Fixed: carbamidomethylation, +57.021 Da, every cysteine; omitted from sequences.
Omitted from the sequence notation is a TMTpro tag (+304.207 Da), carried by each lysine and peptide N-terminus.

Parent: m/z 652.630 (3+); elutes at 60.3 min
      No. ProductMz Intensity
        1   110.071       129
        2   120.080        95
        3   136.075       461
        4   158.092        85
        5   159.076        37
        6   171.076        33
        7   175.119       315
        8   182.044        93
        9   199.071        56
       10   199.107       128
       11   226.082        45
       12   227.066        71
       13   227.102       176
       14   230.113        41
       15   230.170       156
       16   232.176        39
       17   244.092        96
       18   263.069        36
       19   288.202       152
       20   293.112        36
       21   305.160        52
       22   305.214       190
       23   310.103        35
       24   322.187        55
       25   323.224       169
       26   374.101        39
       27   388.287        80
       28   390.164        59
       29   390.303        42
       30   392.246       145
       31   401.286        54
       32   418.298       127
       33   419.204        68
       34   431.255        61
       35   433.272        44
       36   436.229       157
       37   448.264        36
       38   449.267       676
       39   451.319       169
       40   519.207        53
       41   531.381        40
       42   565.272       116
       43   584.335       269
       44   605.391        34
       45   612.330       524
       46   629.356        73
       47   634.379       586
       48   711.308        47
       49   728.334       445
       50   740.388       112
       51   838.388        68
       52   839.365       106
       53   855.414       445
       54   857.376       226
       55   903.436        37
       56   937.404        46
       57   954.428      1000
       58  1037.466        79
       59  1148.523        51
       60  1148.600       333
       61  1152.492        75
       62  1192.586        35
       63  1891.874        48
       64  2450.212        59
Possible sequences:
#1 SGYQDM(+15.99)PEYENFR [very high, 99%]
Share of listed intensity explained: 69%
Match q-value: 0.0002
From protein: Protein transport protein Sec23A (Sec23a, Q01405)
Species: Mus musculus
Observed mass: 1954.868 Da
Residues whose order the peaks leave open: none
Fragment annotation: {"imm F": 120.080, "imm Y": 136.075, "y1-17": 158.092, "y1": 175.119, "internal-PE-28": 199.107, "internal-PE": 227.102, "internal-QD": 244.092, "internal-DM(+15.99)": 263.069, "internal-EY": 293.112, "y2-17": 305.160, "intact tag": 305.214, "y2": 322.187, "internal-PEY": 390.164, "b1": 392.246, "y3-17": 419.204, "b2-18": 431.255, "y3": 436.229, "b2": 449.267, "internal-PEYE": 519.207, "y4": 565.272, "a3": 584.335, "b3": 612.330, "y5-17": 711.308, "y5": 728.334, "b4": 740.388, "b5-17": 838.388, "y6-18": 839.365, "b5": 855.414, "y6": 857.376, "y7-17": 937.404, "y7": 954.428, "y8-64": 1037.466, "y9-64": 1152.492}

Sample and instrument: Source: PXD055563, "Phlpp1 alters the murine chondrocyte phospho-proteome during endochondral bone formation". Sample from Mus musculus. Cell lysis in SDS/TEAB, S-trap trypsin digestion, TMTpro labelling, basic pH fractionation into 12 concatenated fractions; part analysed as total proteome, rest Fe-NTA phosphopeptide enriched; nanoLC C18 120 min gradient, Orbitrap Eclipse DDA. enzyme=trypsin.